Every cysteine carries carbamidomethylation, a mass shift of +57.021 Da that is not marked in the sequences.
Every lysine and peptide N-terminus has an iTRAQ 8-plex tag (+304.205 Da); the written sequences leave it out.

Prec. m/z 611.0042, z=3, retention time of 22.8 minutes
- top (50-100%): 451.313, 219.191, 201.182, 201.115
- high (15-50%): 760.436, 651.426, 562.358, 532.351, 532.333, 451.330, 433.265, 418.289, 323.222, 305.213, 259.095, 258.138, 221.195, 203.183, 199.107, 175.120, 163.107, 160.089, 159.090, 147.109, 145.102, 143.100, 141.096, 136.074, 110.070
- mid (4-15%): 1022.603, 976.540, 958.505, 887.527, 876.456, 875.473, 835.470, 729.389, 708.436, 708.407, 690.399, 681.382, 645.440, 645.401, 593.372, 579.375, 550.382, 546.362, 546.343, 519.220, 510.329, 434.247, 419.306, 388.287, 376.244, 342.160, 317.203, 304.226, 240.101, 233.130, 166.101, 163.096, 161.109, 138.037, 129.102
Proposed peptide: LNLDDTFEQK, probability 0.99
Mods: only the fixed ones; Monoisotopic mass: 1829.9985 Da; Precursor mass error: -4.2 ppm; Share of listed intensity explained: 19%; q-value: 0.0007
Fragment assignments:
418.289 b1+
451.313 y1+
532.333 b2+
562.358 y2-NH3+
579.375 y2+
690.399 y3-H2O+
708.407 y3+
760.436 b4+
875.473 b5+
958.505 b6-H2O+
976.540 b6+

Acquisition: The sample was taken from Arachis hypogaea. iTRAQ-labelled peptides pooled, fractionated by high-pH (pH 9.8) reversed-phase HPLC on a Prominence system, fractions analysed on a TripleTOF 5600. Digestion: trypsin. The instrument in this experiment was TripleTOF 5600.